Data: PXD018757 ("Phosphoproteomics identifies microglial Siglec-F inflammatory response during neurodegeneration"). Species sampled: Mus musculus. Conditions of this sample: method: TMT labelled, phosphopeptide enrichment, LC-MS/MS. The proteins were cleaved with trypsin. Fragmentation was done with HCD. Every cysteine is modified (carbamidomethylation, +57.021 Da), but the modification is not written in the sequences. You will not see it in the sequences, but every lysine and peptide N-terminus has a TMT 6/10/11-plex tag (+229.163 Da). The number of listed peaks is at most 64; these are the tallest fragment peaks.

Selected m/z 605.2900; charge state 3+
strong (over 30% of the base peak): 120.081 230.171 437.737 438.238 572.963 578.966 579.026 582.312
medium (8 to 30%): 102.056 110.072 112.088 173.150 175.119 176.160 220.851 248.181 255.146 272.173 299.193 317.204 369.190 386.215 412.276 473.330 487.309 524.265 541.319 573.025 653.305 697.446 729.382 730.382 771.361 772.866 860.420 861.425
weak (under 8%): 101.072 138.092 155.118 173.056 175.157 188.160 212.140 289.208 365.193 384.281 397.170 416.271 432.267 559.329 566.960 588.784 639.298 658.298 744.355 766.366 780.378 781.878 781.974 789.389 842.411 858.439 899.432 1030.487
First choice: S(+79.97)IEEGDGAFGRNPR (0.99)
Modified residues: phosphorylation on S1 | Monoisotopic mass: 1812.8359 Da | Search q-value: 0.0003 | Organism: Mus musculus | Measured neutral mass: 1812.848 Da | Stretches of unproven order: I2-E3, E4-D6, G7-R11
Explained peaks:
m/z 102.06: Imm-E
m/z 112.09: Imm-R-17
m/z 120.08: Imm-F
m/z 175.12: y1
m/z 230.17: whole tag
m/z 255.15: y2-17
m/z 272.17: y2
m/z 365.19: y6-17(2+)
m/z 369.19: y3-17
m/z 386.22: y3
m/z 397.17: b1
m/z 412.28: b2-98
m/z 437.74: y8(2+)
m/z 438.24: y8(2+)+i
m/z 541.32: b3-98
m/z 582.31: y5-17
m/z 639.30: b3
m/z 729.38: y6-17
m/z 842.41: b6-98
m/z 899.43: b7-98